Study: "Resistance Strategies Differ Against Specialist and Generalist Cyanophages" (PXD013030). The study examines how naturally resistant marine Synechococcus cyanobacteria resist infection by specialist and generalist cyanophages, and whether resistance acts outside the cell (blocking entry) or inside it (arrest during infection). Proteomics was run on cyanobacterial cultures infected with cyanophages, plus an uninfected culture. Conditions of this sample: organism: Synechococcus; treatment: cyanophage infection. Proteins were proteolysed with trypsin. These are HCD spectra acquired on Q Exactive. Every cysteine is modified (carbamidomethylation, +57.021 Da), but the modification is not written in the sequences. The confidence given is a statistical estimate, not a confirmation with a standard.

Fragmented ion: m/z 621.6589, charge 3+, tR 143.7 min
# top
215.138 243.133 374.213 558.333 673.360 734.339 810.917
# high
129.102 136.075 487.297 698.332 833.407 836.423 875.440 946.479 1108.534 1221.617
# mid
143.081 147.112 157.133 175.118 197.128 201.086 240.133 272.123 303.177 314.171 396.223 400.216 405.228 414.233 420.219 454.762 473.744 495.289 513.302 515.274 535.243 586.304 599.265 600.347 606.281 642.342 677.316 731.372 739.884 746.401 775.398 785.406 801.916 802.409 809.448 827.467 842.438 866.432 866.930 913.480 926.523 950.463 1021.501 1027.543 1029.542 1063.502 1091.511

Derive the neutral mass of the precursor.
The expression (m/z − 1.00728) × 3 evaluates to 1861.955 Da.

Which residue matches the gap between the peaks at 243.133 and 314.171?
Subtraction gives 71.038, which matches the residue mass of alanine (A) (71.037).

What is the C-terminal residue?
R, arginine.

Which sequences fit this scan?
1) LEAAEKLSANYDAIAQR	confident, 99%

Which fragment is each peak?
imm Y (136.075) | int(AA) (143.081) | y1 (175.118) | int(EA) (201.086) | a2 (215.138) | b2 (243.133) | int(EAA) (272.123) | y2 (303.177) | b3 (314.171) | y3 (374.213) | int(AAEK) (400.216) | y4 (487.297) | y5 (558.333) | b6 (642.342) | y6 (673.360) | y13-NH3²⁺ (731.372) | y13²⁺ (739.884) | y14²⁺ (775.398) | y15-H2O²⁺ (801.916) | y15-NH3²⁺ (802.409) | y15²⁺ (810.917) | y7 (836.423) | y16-H2O²⁺ (866.432) | y16-NH3²⁺ (866.930) | y16²⁺ (875.440) | y8 (950.463) | y9 (1021.501) | b10 (1027.543) | y10-NH3 (1091.511) | y10 (1108.534) | y11 (1221.617)

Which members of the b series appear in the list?
b2, b3, b6 and b10.

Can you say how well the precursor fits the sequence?
The calculated m/z comes out at 621.6584, for an error of +0.8 ppm.

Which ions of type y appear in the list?
y1, y2, y3, y4, y5, y6, y7, y8, y9, y10, y11, y13, y14, y15 and y16.